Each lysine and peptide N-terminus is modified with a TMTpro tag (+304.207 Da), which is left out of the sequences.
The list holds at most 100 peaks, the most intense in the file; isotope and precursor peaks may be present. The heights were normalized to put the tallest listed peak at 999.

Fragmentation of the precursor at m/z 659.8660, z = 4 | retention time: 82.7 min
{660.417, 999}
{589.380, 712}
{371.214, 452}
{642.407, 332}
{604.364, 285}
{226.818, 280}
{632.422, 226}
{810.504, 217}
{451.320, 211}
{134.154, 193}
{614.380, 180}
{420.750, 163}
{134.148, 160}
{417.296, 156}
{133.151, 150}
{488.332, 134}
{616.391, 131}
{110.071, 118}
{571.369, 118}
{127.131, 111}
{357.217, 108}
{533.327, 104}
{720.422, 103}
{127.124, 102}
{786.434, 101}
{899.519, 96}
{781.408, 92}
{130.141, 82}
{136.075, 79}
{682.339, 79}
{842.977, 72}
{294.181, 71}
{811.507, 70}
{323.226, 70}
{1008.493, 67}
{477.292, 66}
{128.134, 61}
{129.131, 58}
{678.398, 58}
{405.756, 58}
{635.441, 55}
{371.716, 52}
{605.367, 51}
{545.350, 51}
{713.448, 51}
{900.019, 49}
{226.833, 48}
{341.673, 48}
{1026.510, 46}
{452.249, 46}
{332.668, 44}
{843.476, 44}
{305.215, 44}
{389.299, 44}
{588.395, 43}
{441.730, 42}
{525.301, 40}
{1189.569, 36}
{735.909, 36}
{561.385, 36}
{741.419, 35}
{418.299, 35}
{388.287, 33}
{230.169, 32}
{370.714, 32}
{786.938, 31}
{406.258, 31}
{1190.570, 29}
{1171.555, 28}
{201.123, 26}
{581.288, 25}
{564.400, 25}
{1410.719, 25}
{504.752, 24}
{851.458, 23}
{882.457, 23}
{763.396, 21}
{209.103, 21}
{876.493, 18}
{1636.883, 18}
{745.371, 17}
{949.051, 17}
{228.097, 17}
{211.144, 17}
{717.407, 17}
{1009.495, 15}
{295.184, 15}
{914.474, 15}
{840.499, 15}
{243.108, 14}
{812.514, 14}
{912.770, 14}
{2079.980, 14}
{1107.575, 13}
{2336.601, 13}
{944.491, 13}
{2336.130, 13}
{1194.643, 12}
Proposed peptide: M(ox)ETVTGSYPLTVNIPVYK (0.99)
Calculated mass: 2635.4428 Da
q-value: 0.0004
Protein match: Uncharacterized protein (Bd2778, Q6MJJ9)
Organism: Bdellovibrio bacteriovorus
Precursor neutral mass: 2635.435 Da
Order taken from the database: G6-S7, P9-I14
Matched peaks: 451.320 (y1+), 614.380 (y2+), 713.448 (y3+), 810.504 (y4+), 405.756 (y4++), 452.249 (b1+), 581.288 (b2+), 682.339 (b3+), 781.408 (b4+), 882.457 (b5+), 1026.510 (b7+), 1189.569 (b8+), 717.407 (b4-CH4SO+), 763.396 (b4-H2O+), 1008.493 (b7-H2O+), 1171.555 (b8-H2O+), 525.301 (int(PLTVN)), 136.075 (Y immonium), 305.215 (whole tag), 127.124 (reporter), 127.131 (reporter), 128.134 (reporter), 129.131 (reporter), 130.141 (reporter), 133.151 (reporter), 134.148 (reporter), 134.154 (reporter), 406.258 (y4++ isotope), 811.507 (y4+ isotope), 812.514 (y4+ 2nd isotope), 1009.495 (b7-H2O+ isotope), 1190.570 (b8+ isotope)

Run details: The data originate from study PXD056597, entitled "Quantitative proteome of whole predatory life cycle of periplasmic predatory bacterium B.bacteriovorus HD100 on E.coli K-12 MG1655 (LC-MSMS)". Sampled organism(s): Bdellovibrio bacteriovorus HD100. Experimental condition: strain: HD100 and K-12 MG1655; material: cell pellet; genotype: wild type; medium: Ca/HEPES buffer. The digest was prepared with trypsin. The peptides were measured on Orbitrap Fusion Lumos.